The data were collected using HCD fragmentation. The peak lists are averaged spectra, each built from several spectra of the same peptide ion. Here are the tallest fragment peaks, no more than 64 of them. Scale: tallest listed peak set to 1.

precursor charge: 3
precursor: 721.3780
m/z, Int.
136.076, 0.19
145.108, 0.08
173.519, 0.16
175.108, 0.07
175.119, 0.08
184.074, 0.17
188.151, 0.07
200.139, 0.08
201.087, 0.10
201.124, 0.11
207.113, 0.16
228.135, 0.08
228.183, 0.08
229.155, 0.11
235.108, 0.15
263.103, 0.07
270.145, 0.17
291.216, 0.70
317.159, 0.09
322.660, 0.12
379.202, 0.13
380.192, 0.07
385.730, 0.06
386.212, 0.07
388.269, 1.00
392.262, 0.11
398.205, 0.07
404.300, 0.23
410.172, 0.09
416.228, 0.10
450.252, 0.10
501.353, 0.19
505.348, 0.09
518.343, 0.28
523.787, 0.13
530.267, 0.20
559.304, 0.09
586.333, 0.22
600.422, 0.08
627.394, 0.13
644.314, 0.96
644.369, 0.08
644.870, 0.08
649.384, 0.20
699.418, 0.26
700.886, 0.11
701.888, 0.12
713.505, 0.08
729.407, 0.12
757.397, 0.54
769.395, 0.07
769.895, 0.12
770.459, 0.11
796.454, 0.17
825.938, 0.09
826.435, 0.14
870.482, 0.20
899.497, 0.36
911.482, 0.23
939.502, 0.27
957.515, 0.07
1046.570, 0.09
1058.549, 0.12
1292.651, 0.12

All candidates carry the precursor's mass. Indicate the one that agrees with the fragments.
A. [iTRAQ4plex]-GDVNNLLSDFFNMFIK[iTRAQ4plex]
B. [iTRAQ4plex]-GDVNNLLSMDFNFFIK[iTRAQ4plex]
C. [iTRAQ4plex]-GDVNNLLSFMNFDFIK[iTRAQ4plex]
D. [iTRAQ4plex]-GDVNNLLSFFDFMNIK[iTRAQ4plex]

It's D: [iTRAQ4plex]-GDVNNLLSFFDFMNIK[iTRAQ4plex]. The counts of b and y ions that match are 11 for A, 10 for B, 11 for C and 15 for D.

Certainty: secure
Peak identities:
ion	m/z
y1 +K[iTRAQ4plex]	291.216
y2 +I	404.300
y3 +N	518.343
y4 +M	649.384
y5 +F	796.454
y6 +D	911.482
y7 +F	1058.549
y9 +SF	1292.651
b2 +[iTRAQ4plex]-GD	317.159
b3 +V	416.228
b4 +N	530.267
b5 +N	644.314
b6 +L	757.397
b7 +L	870.482
b8 +S	957.515
b8-H2O	939.502
a6	729.407
internal-NL-CO	200.139
internal-LS	201.124
internal-SF-CO	207.113
internal-NL	228.135
internal-SF	235.108
internal-FD	263.103
internal-FFD	410.172
whole tag	145.108